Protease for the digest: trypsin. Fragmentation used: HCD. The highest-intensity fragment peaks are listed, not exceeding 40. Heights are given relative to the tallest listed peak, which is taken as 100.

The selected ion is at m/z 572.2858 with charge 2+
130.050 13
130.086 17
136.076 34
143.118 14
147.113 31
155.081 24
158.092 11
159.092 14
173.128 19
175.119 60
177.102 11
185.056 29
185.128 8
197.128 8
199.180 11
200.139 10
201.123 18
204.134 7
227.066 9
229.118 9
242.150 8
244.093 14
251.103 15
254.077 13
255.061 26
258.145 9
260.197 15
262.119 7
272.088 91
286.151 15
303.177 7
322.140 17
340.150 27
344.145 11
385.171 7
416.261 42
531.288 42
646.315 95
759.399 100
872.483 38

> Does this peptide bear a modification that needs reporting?
Yes. Modification list: acetylation on the N-terminus.

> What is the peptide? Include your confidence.
[+42.0106]-DNLLDDLQR
Reliability: near certain

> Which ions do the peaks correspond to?
mz,ion
130.05,a1
158.09,y1-NH3
175.12,y1
201.12,int. LD-CO
229.12,int. LD
242.15,int. LQ
244.09,a2
254.08,b2-H2O
255.06,b2-NH3
272.09,b2
286.15,y2-NH3
303.18,y2
344.15,int. LDD
385.17,b3
416.26,y3
531.29,y4
646.32,y5
759.40,y6
872.48,y7